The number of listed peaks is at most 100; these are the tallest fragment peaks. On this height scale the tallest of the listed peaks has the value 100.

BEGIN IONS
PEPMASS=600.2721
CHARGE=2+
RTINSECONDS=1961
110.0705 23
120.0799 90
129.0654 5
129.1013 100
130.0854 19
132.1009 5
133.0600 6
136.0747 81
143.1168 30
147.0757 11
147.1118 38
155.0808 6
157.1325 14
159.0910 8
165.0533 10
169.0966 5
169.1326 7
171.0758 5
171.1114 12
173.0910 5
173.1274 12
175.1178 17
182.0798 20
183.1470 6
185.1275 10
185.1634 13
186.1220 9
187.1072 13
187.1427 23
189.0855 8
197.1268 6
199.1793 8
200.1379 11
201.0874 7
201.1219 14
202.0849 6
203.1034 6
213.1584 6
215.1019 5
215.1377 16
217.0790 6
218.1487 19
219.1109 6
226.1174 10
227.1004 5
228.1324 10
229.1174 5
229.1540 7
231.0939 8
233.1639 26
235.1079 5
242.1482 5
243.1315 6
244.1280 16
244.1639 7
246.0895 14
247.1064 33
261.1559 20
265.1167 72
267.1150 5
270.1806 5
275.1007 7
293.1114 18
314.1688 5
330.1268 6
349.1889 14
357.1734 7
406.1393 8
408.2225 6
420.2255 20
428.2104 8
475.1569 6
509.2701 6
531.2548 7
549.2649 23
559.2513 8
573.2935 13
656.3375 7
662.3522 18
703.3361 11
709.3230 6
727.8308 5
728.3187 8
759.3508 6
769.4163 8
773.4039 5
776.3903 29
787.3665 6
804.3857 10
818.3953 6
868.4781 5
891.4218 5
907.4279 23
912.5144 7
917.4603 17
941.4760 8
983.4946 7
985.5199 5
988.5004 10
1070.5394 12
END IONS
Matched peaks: y1 +K at 147.11, y2 +A at 218.15, y3 +M at 349.19, y4 +A at 420.23, y5 +E at 549.26, y6 +I at 662.35, y7 +N at 776.39, y8 +M at 907.43, b2 +EY at 293.11, y1-H2O at 129.10, y1-NH3 at 130.09, y2-H2O at 200.14, y2-NH3 at 201.12, y5-H2O at 531.25, b2-H2O at 275.10, b3-H2O at 406.14, a2 at 265.12, internal-IEA at 314.17, internal-NIE at 357.17, internal-NIEA at 428.21, imm Y at 136.07
Matches:
1. EYMNIEAMAK (0.99)
Molecular formula: C51H82N12O17S2
Precursor mass error: -5.5 ppm
Intensity explained: 40%
Bonds covered: 8 of 9
Neutral mass: 1198.530 Da
Stretches of unproven order: E1-Y2

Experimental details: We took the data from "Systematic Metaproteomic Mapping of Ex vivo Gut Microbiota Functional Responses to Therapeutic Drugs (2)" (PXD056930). Sample details: organism: human gut metagenome; material: feces (ex vivo cultured gut microbiota). Proteolytic enzyme: trypsin. The measurements used Orbitrap Exploris 480 as the mass spectrometer and HCD for fragmentation.